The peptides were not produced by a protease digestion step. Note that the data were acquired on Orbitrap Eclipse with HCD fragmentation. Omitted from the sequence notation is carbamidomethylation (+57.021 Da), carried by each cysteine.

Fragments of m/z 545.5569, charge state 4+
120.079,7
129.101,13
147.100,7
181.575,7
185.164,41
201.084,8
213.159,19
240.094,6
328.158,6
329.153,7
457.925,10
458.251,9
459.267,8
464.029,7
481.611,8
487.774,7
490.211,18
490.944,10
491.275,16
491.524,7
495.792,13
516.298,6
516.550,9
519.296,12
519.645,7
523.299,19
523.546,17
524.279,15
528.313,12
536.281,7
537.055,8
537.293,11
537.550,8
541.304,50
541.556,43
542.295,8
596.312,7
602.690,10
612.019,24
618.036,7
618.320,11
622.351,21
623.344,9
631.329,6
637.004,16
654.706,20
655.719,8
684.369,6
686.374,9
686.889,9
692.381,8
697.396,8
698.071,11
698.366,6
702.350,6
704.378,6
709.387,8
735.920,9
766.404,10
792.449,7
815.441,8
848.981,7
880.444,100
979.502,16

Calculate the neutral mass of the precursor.
It is 2178.198 Da, since (m/z − 1.00728) × 4 gives that value.

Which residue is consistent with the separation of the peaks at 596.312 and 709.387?
The step is 113.075; leucine or isoleucine (L/I) has residue mass 113.084 and matches it.

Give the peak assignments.
596.31 -> y5 | 709.39 -> y6 | 698.07 -> y17(3+) | 490.21 -> b4 | 622.35 -> b10(2+) | 686.37 -> b11(2+) | 457.93 -> b11(3+) | 735.92 -> b12(2+) | 490.94 -> b12(3+) | 792.45 -> b13(2+) | 848.98 -> b14(2+) | 612.02 -> b15(3+) | 654.71 -> b16(3+) | 697.40 -> b17(3+) | 201.08 -> y2-NH3 | 692.38 -> y6-NH3 | 541.30 -> precursor-NH3(4+) | 491.28 -> b12(3+) iso1 | 541.56 -> precursor-NH3(4+) iso1

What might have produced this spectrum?
SRMDKVERLKQVLLHQQA
Confidence in the match: 0.99

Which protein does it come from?
Lactotransferrin (LTF, P02788), residues 620 to 637.

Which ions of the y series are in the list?
y5, y6 and y17.